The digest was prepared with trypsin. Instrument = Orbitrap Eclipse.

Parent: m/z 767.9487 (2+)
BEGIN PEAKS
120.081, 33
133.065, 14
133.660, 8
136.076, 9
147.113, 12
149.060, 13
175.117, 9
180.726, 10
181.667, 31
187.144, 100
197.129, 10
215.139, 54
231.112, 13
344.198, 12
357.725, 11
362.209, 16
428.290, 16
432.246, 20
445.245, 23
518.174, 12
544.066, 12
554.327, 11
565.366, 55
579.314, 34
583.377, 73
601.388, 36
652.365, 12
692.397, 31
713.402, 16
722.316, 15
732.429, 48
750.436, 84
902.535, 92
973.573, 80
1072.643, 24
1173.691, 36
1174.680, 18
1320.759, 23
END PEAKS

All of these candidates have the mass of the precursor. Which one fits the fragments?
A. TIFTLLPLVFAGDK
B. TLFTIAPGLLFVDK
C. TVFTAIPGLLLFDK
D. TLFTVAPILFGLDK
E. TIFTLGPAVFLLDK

Answer D: TLFTVAPILFGLDK. Tally of matched b and y ions: 6 for A, 7 for B, 2 for C, 11 for D and 7 for E.

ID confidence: very strong
Explained peaks: 120.081 imm(F); 147.113 y1; 187.144 a2; 197.129 b2-H2O; 215.139 b2; 344.198 b3-H2O; 362.209 b3; 432.246 y4; 445.245 b4-H2O; 579.314 y5; 652.365 y12-NH3^2+; 692.397 y6; 902.535 y8; 973.573 y9; 1072.643 y10; 1173.691 y11; 1320.759 y12